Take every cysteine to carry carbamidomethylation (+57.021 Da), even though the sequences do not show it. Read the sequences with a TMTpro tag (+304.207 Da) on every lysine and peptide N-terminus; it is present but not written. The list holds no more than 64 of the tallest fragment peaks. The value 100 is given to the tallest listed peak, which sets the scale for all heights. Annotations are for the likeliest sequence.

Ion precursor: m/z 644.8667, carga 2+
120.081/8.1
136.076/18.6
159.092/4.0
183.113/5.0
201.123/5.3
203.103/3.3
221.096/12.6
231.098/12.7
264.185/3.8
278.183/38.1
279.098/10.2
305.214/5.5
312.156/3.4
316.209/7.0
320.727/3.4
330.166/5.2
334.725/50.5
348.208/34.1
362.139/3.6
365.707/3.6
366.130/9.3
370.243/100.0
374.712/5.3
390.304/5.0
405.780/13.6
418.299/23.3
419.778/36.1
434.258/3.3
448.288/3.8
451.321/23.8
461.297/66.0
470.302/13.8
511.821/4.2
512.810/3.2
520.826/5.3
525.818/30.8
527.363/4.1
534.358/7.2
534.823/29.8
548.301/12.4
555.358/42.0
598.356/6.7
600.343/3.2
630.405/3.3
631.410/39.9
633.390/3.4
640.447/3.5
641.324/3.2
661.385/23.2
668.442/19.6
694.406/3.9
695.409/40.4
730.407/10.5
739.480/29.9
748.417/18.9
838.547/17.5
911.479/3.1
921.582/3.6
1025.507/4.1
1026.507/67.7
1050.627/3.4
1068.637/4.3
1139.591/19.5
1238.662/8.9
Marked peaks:
y2 221.096
b1 418.299
b2 555.358
b3 668.442
b4 739.480
b4²⁺ 370.243
b5 838.547
b5²⁺ 419.778
b6²⁺ 470.302
b7 1068.637
b7²⁺ 534.823
b8²⁺ 600.343
b6-H2O 921.582
b6-H2O²⁺ 461.297
b7-H2O 1050.627
b7-H2O²⁺ 525.818
a1 390.304
a2 527.363
a3 640.447
internal VT-H2O 183.113
internal VT 201.123
internal TE-CO 203.103
internal TE 231.098
internal VTE-H2O 312.156
internal VTE 330.166
internal TEM 362.139
cleaved tag 305.214
Assignment: IHLAVTEMA 0.99
Chemical formula: C51[13C]7H98N12[15N]2O16S; Share of listed intensity explained: 48%; Neutral mass: 1287.719 Da

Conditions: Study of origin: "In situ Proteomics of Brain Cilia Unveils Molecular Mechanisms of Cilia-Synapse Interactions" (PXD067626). Taxonomy: Mus musculus. Recorded for this sample: extract: streptavidin-enriched biotinylated proteins; fraction: fraction 6. The enzyme used for digestion was trypsin. Fragmentation mode: HCD.